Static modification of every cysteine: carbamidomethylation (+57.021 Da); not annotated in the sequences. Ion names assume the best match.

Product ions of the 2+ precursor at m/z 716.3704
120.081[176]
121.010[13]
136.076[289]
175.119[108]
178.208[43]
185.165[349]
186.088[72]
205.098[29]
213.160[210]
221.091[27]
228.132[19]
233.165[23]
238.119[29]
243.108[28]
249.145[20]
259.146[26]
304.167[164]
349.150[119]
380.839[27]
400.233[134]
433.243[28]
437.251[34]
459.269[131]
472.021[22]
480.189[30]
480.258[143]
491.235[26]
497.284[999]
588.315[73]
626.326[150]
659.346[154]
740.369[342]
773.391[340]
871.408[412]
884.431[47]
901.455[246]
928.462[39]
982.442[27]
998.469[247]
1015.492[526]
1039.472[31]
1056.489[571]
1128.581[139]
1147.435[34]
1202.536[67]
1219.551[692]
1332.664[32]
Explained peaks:
y1 +R	175.119
y4 +GNL	459.269
y5 +E	588.315
y8 +QNA	901.455
y9 +N	1015.492
y10 +L	1128.581
y12 +GF	1332.664
b3 +VGF	304.167
b6 +LNQ	659.346
b7 +N	773.391
y8-NH3	884.431
y9-NH3	998.469
imm(F)	120.081
Top candidate: VGFLNQNAEGNLR
ID confidence: 0.99
Other candidates: nothing close
Formula: C61H98N20O20
Calculated mass: 1430.7266 Da
Error: -0.3 ppm
Matched intensity: 32%
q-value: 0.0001
Protein match: 5'-nucleotidase (LOC113508579, A0A7E5X2R7)
Position in protein: 256-268
Species: Trichoplusia ni
Observed mass: 1430.726 Da
Residues the ladder does not order: G2-F3, G10-L12

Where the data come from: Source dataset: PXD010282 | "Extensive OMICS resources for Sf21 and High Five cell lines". The study's record names Spodoptera frugiperda and Trichoplusia ni. Conditions of this sample: strain: High Five; material: cells; extract: tryptic peptides, high pH reversed-phase prefractionated; method: MaxQuant Andromeda peak list, HCD FTMS. The digesting enzyme was trypsin. Fragment peaks have been charge-reduced to 1+ wherever their charge could be determined.